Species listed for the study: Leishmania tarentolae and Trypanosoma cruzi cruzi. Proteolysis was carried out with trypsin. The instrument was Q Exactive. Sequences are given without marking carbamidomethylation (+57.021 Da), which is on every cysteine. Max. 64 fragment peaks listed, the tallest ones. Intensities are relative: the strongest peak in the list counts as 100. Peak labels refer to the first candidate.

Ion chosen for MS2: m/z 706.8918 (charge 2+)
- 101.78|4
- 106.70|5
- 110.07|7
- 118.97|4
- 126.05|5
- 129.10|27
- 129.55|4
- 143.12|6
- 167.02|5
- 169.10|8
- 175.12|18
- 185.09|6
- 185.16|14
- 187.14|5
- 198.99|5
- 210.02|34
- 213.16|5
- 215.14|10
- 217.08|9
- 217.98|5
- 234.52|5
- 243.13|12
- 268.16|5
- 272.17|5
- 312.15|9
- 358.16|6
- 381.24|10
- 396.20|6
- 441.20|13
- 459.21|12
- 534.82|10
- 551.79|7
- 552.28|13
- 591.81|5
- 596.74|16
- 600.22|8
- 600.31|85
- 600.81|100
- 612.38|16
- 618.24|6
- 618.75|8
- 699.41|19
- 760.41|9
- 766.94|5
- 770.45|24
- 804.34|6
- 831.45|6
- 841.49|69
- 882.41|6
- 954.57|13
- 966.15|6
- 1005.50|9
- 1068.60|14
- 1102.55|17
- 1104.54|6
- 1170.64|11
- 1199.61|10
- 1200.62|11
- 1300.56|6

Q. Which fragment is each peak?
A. 175.12 y1, 612.38 y6, 699.41 y7, 770.45 y8, 841.49 y9, 954.57 y10, 1170.64 y12, 243.13 b2, 358.16 b3, 459.21 b4, 441.20 b4-18, 215.14 a2, 268.16 internal PAV

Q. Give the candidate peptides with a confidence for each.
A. LEDTIAASGPAVLR, probability 99%